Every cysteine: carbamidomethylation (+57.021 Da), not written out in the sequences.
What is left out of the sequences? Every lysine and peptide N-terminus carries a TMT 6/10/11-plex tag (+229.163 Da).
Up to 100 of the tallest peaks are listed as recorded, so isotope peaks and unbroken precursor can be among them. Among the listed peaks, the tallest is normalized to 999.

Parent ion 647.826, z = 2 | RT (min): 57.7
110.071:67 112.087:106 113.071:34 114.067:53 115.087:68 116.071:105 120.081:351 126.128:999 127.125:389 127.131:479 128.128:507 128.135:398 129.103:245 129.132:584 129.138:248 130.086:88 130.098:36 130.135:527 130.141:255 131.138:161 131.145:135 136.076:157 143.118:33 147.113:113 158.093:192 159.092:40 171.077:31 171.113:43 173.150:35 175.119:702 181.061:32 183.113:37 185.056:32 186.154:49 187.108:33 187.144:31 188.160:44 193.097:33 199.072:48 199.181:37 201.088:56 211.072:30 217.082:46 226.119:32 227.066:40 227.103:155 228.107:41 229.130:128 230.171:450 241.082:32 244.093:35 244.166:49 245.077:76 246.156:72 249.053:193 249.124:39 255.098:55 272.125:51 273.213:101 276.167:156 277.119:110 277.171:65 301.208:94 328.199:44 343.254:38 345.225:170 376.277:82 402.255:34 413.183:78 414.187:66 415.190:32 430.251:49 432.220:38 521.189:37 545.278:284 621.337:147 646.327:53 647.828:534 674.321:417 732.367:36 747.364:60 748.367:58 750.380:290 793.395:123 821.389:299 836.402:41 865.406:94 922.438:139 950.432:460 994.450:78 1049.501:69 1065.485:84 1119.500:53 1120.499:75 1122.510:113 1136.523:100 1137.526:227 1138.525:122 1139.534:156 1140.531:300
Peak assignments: 112.09 R-NH3 immonium; 120.08 F immonium; 126.13 tag reporter; 127.13 tag reporter; 127.13 tag reporter; 128.13 tag reporter; 128.14 tag reporter; 129.13 tag reporter; 129.14 tag reporter; 130.14 tag reporter; 130.14 tag reporter; 131.14 tag reporter; 131.15 tag reporter; 143.12 internal VA-CO; 158.09 y1-NH3; 171.11 internal VA; 175.12 y1; 217.08 internal ED-CO; 227.07 internal ED-H2O; 229.13 y2-NH3; 230.17 tag ion; 245.08 internal ED; 246.16 y2; 249.12 internal EF-CO; 273.21 a1; 277.12 internal EF; 301.21 b1; 328.20 y3-NH3; 345.23 y3; 402.26 a2; 430.25 b2; 521.19 internal EDEF; 545.28 b3; 621.34 y5; 646.33 a4; 647.83 p^2+; 674.32 b4; 732.37 y6-H2O; 750.38 y6; 793.40 a5; 821.39 b5; 865.41 y7; 922.44 a6; 950.43 b6; 994.45 y8; 1049.50 b7
Likeliest peptide: AEDEFEVAR
Confidence: firm, 99%
Modified residues: only the fixed ones; Theoretical neutral mass: 1293.6404 Da; Share of listed intensity explained: 72%; Bonds covered: 8 of 8; Protein's organism: Drosophila melanogaster

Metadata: Sample source (organism): Drosophila melanogaster. Sample conditions: extract: iPOND streptavidin pull-down of EdU-labelled nascent chromatin; multiplexed conditions: EdU pulse and thymidine chase replicates. The sample was digested using trypsin. Acquired with HCD fragmentation.